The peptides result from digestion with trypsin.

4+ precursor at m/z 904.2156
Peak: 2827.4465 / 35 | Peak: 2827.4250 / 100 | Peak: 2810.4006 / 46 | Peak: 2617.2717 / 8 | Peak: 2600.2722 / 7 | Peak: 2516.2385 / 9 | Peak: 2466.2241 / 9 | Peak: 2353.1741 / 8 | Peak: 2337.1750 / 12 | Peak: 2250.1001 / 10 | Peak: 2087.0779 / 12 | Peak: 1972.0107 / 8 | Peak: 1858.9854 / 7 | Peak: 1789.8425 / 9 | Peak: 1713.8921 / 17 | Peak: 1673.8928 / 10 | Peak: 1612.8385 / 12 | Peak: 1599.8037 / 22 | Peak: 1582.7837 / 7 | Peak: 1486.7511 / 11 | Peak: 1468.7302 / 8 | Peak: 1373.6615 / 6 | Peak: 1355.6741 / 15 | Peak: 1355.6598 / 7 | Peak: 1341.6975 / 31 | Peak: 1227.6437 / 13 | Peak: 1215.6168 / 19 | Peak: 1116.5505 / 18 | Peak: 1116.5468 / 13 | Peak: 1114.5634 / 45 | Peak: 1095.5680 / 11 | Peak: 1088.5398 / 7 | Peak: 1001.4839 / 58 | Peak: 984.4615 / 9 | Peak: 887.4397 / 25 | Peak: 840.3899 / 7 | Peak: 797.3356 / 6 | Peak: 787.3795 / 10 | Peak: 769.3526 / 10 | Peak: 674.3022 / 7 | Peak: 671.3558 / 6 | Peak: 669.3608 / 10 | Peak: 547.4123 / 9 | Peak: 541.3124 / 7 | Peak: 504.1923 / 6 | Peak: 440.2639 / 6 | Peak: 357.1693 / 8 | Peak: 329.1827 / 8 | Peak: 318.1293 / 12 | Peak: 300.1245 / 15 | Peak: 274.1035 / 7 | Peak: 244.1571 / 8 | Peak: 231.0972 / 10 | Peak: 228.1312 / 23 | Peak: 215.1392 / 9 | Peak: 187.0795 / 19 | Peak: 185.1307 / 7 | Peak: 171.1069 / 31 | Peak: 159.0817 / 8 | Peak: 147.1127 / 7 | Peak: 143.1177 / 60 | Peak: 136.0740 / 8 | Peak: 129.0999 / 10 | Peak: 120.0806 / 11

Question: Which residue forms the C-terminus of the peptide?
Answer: K, lysine.

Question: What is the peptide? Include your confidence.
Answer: AVGESTEIPLTYYHNNIVGTLNLLNSMQTHGVK
Estimated confidence: near certain
Runners-up: none

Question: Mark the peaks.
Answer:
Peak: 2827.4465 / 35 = y25 | Peak: 2827.4250 / 100 = ? | Peak: 2810.4006 / 46 = y25-17 | Peak: 2617.2717 / 8 = y23 | Peak: 2600.2722 / 7 = y23-17 | Peak: 2516.2385 / 9 = y22 | Peak: 2466.2241 / 9 = ? | Peak: 2353.1741 / 8 = y21 | Peak: 2337.1750 / 12 = ? | Peak: 2250.1001 / 10 = ? | Peak: 2087.0779 / 12 = ? | Peak: 1972.0107 / 8 = ? | Peak: 1858.9854 / 7 = ? | Peak: 1789.8425 / 9 = b16 | Peak: 1713.8921 / 17 = ? | Peak: 1673.8928 / 10 = ? | Peak: 1612.8385 / 12 = y15 | Peak: 1599.8037 / 22 = ? | Peak: 1582.7837 / 7 = ? | Peak: 1486.7511 / 11 = ? | Peak: 1468.7302 / 8 = ? | Peak: 1373.6615 / 6 = ? | Peak: 1355.6741 / 15 = b25-17^2 | Peak: 1355.6598 / 7 = ? | Peak: 1341.6975 / 31 = y12 | Peak: 1227.6437 / 13 = y11 | Peak: 1215.6168 / 19 = ? | Peak: 1116.5505 / 18 = ? | Peak: 1116.5468 / 13 = ? | Peak: 1114.5634 / 45 = y10 | Peak: 1095.5680 / 11 = y20^2 | Peak: 1088.5398 / 7 = ? | Peak: 1001.4839 / 58 = y9 | Peak: 984.4615 / 9 = y9-17 | Peak: 887.4397 / 25 = y8 | Peak: 840.3899 / 7 = ? | Peak: 797.3356 / 6 = ? | Peak: 787.3795 / 10 = b8 | Peak: 769.3526 / 10 = ? | Peak: 674.3022 / 7 = b7 | Peak: 671.3558 / 6 = y12^2 | Peak: 669.3608 / 10 = y6 | Peak: 547.4123 / 9 = ? | Peak: 541.3124 / 7 = y5 | Peak: 504.1923 / 6 = ? | Peak: 440.2639 / 6 = y4 | Peak: 357.1693 / 8 = ? | Peak: 329.1827 / 8 = int(TLN) | Peak: 318.1293 / 12 = int(EST) | Peak: 300.1245 / 15 = ? | Peak: 274.1035 / 7 = int(GES) | Peak: 244.1571 / 8 = ? | Peak: 231.0972 / 10 = int(TE) | Peak: 228.1312 / 23 = b3 | Peak: 215.1392 / 9 = int(LT) | Peak: 187.0795 / 19 = ? | Peak: 185.1307 / 7 = ? | Peak: 171.1069 / 31 = ? | Peak: 159.0817 / 8 = ? | Peak: 147.1127 / 7 = y1 | Peak: 143.1177 / 60 = a2 | Peak: 136.0740 / 8 = immonium Y | Peak: 129.0999 / 10 = ? | Peak: 120.0806 / 11 = ?

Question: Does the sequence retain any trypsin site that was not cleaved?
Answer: Missed sites: 0.

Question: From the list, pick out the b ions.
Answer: b3, b7, b8 and b16.